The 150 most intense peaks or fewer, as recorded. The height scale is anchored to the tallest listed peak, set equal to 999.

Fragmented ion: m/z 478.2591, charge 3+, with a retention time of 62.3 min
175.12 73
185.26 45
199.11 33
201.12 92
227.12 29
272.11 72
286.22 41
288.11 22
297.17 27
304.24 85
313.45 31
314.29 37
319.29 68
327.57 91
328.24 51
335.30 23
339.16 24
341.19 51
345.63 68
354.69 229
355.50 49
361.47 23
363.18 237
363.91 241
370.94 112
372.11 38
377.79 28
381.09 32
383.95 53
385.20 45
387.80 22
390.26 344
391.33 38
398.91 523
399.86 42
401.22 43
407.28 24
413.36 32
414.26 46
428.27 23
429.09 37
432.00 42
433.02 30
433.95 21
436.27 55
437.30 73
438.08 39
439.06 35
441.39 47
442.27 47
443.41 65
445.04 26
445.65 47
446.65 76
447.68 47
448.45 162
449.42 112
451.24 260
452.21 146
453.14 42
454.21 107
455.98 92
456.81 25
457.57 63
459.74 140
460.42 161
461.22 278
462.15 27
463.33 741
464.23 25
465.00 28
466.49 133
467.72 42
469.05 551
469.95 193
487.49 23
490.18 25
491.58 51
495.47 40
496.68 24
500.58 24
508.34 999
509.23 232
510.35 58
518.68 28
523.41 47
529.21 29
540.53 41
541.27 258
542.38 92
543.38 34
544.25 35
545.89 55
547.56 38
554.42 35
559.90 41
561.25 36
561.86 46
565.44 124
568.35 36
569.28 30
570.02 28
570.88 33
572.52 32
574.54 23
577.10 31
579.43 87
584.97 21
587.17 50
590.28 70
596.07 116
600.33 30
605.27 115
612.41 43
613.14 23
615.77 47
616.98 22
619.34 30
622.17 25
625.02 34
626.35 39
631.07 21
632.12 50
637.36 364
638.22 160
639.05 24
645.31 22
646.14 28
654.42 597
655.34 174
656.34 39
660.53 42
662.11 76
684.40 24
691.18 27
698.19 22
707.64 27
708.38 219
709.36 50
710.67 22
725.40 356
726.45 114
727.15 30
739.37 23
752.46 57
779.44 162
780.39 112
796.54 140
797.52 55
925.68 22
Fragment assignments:
| m/z | ion |
|---|---|
| 175.12 | y1 +R |
| 304.24 | y2 +E |
| 451.24 | y3 +F |
| 508.34 | y4 +G |
| 637.36 | y5 +E |
| 708.38 | y6 +A |
| 779.44 | y7 +A |
| 390.26 | y7^2 |
| 185.26 | b2 +LA |
| 541.27 | b6 |
| 654.42 | b7 +I |
| 725.40 | b8 +A |
| 363.18 | b8^2 |
| 796.54 | b9 +A |
| 398.91 | b9^2 |
| 463.33 | b10^2 +E |
| 565.44 | b12^2 +GF |
| 509.23 | y4 13C |
| 542.38 | b6 13C |
| 638.22 | y5 13C |
| 655.34 | b7 13C |
| 709.36 | y6 13C |
| 726.45 | b8 13C |
| 797.52 | b9 13C |
Peptide call: LAGVEAIAAEGFER, 99%
Modifications: none; Bonds covered: 9 of 13; Neutral mass: 1431.755 Da; Residues whose order the peaks leave open: L1-A2, G3-A6

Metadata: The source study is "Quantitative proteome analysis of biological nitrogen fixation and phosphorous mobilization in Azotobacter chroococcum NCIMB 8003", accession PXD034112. Sample conditions: organism: Azotobacter chroococcum; strain: NCIMB 8003; material: cells. Protease used: trypsin. Fragment spectra were generated by CID and measured on Orbitrap Fusion. MS2 resolution: low (0.5 m/z tolerance).